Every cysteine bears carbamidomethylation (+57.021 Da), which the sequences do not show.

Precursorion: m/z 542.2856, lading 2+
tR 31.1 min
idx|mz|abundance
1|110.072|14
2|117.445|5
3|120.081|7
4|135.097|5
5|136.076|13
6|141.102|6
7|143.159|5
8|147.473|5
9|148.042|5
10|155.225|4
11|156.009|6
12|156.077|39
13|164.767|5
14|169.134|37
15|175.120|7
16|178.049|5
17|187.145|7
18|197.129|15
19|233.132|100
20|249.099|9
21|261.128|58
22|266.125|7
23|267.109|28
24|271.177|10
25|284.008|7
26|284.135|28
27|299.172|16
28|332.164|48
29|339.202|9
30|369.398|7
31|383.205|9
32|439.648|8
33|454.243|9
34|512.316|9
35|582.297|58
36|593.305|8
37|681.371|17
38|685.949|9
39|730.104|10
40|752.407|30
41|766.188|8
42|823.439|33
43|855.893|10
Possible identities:
  M[Oxidation]LAAVGAAVQH (confidence 99%)
PTMs: oxidation on M1; Calculated mass: 1082.5543 Da; Bonds covered: 8 of 10; Source protein: Hemoglobin subunit mu (HBM, Q6B0K9); Protein positions: 62-72; Measured neutral mass: 1082.557 Da
Peak assignments: 156.077 [y1], 284.135 [y2], 383.205 [y3], 454.243 [y4], 582.297 [y6], 681.371 [y7], 752.407 [y8], 823.439 [y9], 261.128 [b2], 332.164 [b3], 266.125 [y2-H2O], 267.109 [y2-NH3], 197.129 [b2-CH4SO], 339.202 [b4-CH4SO], 233.132 [a2], 299.172 [int(AVQ)], 110.072 [H immonium]

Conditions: This one is from Homo sapiens. Acquired with HCD fragmentation.